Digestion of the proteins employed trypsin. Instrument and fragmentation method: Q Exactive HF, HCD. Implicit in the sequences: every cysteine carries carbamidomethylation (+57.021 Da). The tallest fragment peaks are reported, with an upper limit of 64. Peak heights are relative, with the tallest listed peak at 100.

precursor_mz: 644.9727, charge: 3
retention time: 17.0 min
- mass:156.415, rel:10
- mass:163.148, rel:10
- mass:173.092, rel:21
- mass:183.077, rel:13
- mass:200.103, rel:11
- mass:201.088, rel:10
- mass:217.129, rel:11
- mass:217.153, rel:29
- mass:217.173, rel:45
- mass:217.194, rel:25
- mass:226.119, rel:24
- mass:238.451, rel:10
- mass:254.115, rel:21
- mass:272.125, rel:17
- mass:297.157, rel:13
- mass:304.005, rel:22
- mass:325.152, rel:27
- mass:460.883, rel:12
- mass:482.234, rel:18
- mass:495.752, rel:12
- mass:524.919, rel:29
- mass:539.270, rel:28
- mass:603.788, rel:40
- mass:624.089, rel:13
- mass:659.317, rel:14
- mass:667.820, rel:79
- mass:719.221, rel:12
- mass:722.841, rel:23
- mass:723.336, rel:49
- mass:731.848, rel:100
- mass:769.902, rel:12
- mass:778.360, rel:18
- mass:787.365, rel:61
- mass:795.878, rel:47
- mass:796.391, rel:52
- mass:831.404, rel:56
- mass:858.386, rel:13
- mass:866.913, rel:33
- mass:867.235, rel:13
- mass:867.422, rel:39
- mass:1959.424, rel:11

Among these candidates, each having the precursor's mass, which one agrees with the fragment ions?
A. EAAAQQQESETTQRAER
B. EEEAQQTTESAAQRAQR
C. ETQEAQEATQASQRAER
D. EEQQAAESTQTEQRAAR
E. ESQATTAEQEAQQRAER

A, i.e. EAAAQQQESETTQRAER.

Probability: 0.99
Fragment annotation:
m/z 173.092: a2
m/z 183.077: b2-H2O
m/z 200.103: internal-AQ
m/z 201.088: b2
m/z 254.115: b3-H2O
m/z 272.125: b3
m/z 325.152: b4-H2O
m/z 495.752: y8^2+
m/z 539.270: y9^2+
m/z 603.788: y10^2+
m/z 667.820: y11^2+
m/z 722.841: y12-H2O^2+
m/z 723.336: y12-NH3^2+
m/z 731.848: y12^2+
m/z 787.365: y13-NH3^2+
m/z 795.878: y13^2+
m/z 831.404: y14^2+
m/z 866.913: y15^2+
m/z 867.422: y15^2+ M+1